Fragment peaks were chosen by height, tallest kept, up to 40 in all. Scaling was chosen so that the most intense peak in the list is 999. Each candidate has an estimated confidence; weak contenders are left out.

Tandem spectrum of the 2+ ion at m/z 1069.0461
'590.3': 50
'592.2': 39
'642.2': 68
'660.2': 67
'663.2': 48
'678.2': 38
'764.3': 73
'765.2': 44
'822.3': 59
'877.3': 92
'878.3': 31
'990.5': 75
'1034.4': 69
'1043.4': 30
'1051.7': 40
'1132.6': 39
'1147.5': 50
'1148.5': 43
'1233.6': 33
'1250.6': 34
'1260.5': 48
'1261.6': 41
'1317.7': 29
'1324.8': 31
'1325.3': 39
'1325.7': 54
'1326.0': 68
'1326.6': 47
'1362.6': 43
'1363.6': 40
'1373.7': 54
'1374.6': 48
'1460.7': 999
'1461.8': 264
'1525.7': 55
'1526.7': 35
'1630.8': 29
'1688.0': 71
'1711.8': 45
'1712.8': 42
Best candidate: ALAGIWYETAALLTADSADGK
Confidence: 99%
Molecular formula: C96H149N23O32; Monoisotopic mass: 2136.0739 Da; Mass error: +1.8 ppm; Matched intensity: 34%; Cleavages seen: 10 of 20; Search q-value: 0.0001
Ion assignments: 592.2: y6 | 663.2: y7 | 764.3: y8 | 765.2: y8 13C | 877.3: y9 | 878.3: y9 13C | 990.5: y10 | 1043.4: y11-H2O | 1132.6: y12 | 1147.5: b11 | 1148.5: b11 13C | 1233.6: y13 | 1260.5: b12 | 1261.6: b12 13C | 1362.6: y14 | 1363.6: y14 13C | 1373.7: b13 | 1374.6: b13 13C | 1525.7: y15 | 1526.7: y15 13C | 1711.8: y16 | 1712.8: y16 13C

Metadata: Derived from Rhizobium cf. leguminosarum. Recorded for this sample: material: whole cell lysate; treatment: sulfoquinovose. The protease used was trypsin. Mass spectrometer LTQ Orbitrap Elite, fragmentation CID. Fragment tolerance: 0.5 m/z.